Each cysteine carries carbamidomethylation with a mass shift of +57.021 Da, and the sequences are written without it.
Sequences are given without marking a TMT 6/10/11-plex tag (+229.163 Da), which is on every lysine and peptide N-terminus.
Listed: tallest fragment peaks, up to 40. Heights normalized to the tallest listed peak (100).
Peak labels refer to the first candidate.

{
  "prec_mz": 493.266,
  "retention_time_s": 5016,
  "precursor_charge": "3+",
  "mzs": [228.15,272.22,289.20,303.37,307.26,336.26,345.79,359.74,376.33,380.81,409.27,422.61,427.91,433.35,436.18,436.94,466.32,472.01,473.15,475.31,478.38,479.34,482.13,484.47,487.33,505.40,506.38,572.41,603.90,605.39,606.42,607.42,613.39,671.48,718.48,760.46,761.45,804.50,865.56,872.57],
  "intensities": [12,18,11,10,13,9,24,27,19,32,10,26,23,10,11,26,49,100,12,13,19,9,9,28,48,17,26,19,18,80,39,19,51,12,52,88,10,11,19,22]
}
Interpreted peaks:
ion	m/z
y6	760.46
b3	605.39
b4	718.48
y5	613.39
y4	466.32
b3 isotope	606.42
y6 2+	380.81
b2	506.38
b5	865.56
b8 2+	603.90
y2	272.22
y5 2+	307.26
y6 isotope	761.45
y3	409.27
b5 2+	433.35
Possible peptides:
1. EM(+15.99)VIFFGHPR	confident
Formula: C66[13C]4H105N16[15N]O16S
Monoisotopic mass: 1476.7750 Da
Explained intensity: 49%
Bonds covered: 7 of 9
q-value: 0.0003
Stretches of unproven order: E1-M2, P9-R10

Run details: The sample material stems from Homo sapiens. Sample conditions: run type: fraction series; strain: Jurkat; material: cells; health: T-cell acute lymphoblastic leukemia cell line; time: 4 hours; tmt channels: vehicle (DMSO) x3, ALV1 1 µM, ALV2 1 µM; fraction: 13. The proteins underwent trypsin digestion. Fragmentation was carried out by CID, with Orbitrap Fusion Lumos as the instrument. Fragment masses are of low resolution, good to about 0.5 m/z.